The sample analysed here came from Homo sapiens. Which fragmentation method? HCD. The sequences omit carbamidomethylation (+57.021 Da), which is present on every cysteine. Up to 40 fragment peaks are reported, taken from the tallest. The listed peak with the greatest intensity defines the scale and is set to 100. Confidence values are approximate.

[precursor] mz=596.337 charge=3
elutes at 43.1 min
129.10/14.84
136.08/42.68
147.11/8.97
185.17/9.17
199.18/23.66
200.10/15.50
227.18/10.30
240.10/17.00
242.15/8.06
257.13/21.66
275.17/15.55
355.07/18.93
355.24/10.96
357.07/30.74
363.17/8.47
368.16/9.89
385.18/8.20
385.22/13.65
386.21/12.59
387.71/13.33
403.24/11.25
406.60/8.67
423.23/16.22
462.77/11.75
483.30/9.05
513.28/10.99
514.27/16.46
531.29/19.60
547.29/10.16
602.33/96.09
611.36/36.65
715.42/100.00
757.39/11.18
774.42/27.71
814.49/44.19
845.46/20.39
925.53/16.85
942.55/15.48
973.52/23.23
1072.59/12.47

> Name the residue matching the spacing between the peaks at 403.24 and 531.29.
The observed gap, 128.05, agrees with the residue mass of glutamine (Q), 128.06.

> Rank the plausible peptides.
LIQQQYAQVLAQQQK - 99%

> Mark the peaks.
715.42 y6
602.33 y5
814.49 y7
136.08 immonium Y
611.36 b5
774.42 b6
199.18 a2
973.52 b8
257.13 int(QQ)
845.46 b7
531.29 y4
925.53 y8-NH3
514.27 y4-NH3
275.17 y2
200.10 int(AQ)
942.55 y8
129.10 y1-H2O
385.22 y3-H2O
386.21 y3-NH3
1072.59 b9
403.24 y3
757.39 b6-NH3
513.28 y4-H2O
355.24 b3
227.18 b2
483.30 b4
147.11 y1
363.17 int(QYA)
242.15 int(IQ)

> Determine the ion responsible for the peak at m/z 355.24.
Peak at m/z 355.24, assigned b3: the first 3 residues (LIQ), charge 1+.